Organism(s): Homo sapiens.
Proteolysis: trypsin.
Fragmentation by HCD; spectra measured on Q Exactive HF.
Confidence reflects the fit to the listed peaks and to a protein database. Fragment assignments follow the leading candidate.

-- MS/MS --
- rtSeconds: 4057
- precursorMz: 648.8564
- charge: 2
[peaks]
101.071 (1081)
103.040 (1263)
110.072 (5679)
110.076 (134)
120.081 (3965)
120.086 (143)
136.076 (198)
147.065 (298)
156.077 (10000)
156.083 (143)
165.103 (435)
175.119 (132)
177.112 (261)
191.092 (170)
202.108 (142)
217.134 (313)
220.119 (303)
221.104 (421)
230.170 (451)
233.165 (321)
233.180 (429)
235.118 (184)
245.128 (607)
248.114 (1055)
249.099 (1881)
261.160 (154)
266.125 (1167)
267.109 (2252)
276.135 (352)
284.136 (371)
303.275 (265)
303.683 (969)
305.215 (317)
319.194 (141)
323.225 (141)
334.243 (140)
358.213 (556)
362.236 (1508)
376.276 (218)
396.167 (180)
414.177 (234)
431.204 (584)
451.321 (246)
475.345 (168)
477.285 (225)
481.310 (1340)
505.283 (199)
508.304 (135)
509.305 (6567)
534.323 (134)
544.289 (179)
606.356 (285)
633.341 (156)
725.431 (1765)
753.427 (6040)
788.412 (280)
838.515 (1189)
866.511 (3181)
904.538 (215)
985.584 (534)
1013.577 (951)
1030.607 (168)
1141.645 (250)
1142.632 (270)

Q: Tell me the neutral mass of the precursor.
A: 1295.698 Da [(m/z − 1.00728) × 2].

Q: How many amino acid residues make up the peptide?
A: Peptide length = 8 residues.

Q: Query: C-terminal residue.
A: Histidine [H].

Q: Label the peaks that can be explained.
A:
101.071 imm. Q
110.072 imm. H
120.081 imm. F
156.077 y1
217.134 int FP-CO
233.165 int FL-CO
245.128 int FP
261.160 int FL
266.125 y2-H2O
267.109 y2-NH3
276.135 int FQ
284.136 y2
305.215 intact tag
334.243 a1
358.213 int PFL
362.236 b1
414.177 y3-NH3
431.204 y3
481.310 a2
505.283 int FPFL
509.305 b2
544.289 y4
606.356 b3
633.341 int PFLFQ
725.431 a4
753.427 b4
788.412 y6
838.515 a5
866.511 b5
985.584 a6
1013.577 b6
1141.645 b7

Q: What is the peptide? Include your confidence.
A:
1) (+304.21)-GFPFLFQH (high, 99%)

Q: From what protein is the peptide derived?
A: Ubiquitin carboxyl-terminal hydrolase 34 (USP34, Q70CQ2), residues 2549 to 2556.

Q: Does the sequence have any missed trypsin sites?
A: It has none.

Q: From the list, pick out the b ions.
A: b1, b2, b3, b4, b5, b6 and b7.